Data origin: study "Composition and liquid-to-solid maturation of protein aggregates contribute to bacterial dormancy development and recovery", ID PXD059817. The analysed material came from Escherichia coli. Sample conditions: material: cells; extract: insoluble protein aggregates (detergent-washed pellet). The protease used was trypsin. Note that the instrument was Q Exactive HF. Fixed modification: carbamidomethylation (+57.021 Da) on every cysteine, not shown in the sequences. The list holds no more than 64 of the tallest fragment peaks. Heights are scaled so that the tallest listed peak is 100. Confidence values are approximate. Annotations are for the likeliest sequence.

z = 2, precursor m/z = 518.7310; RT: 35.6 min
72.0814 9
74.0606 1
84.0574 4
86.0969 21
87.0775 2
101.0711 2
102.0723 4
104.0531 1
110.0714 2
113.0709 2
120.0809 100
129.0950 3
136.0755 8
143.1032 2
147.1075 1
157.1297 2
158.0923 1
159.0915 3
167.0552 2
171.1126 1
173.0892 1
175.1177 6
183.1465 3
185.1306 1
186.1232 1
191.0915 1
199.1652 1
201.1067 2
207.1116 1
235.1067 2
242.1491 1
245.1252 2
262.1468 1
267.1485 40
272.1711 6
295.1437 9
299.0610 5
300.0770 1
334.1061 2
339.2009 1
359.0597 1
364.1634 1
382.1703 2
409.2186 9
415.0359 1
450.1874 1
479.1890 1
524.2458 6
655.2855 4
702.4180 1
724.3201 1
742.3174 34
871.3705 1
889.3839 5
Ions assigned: 175.1177 = y1 +R, 409.2186 = y3 +FS, 524.2458 = y4 +D, 655.2855 = y5 +M, 742.3174 = y6 +S, 889.3839 = y7 +F, 295.1437 = b2 +FF, 158.0923 = y1-NH3, 245.1252 = y2-NH3, 871.3705 = y7-H2O, 364.1634 = b3-H2O, 267.1485 = a2, 207.1116 = internal-FS-CO, 235.1067 = internal-FS, 334.1061 = internal-SMD, 104.0531 = M immonium, 120.0809 = F immonium
Candidates, best first:
1) FFSMDFSR	0.99
Monoisotopic mass: 1035.4484 Da
Mass error: -0.9 ppm
Backbone bonds with an ion: 6 of 7
Source protein: Arginine N-succinyltransferase (astA, P0AE38)
Position in protein: 183-190
Species: Escherichia coli
Precursor neutral mass: 1035.447 Da